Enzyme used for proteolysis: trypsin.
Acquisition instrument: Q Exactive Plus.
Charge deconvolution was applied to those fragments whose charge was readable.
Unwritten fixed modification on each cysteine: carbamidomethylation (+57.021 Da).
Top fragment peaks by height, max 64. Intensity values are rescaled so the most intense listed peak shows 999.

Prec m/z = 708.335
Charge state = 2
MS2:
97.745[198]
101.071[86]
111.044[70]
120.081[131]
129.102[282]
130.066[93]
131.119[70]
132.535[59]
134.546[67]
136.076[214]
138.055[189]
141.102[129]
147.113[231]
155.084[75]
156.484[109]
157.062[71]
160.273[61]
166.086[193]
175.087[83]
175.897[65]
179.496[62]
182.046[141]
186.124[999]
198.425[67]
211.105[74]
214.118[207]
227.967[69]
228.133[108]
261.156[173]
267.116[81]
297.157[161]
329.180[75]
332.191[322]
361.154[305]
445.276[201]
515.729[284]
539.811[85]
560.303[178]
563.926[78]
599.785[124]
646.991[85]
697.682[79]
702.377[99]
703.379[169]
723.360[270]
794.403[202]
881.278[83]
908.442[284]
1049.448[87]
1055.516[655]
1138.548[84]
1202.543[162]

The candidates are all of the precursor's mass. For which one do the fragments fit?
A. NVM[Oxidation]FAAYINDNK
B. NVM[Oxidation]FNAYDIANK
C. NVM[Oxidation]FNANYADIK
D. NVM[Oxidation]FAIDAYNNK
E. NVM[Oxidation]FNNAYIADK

B. Matched b and y ions by option: 7 for A, 12 for B, 8 for C, 7 for D and 7 for E.

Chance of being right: 99%
Annotation: 120.081 = immonium F, 129.102 = y1-H2O+, 136.076 = immonium Y, 147.113 = y1+, 186.124 = a2+, 214.118 = b2+, 261.156 = y2+, 297.157 = b3-CH4SO+, 332.191 = y3+, 361.154 = b3+, 445.276 = y4+, 560.303 = y5+, 723.360 = y6+, 794.403 = y7+, 908.442 = y8+, 1055.516 = y9+, 1138.548 = y10-CH4SO+, 1202.543 = y10+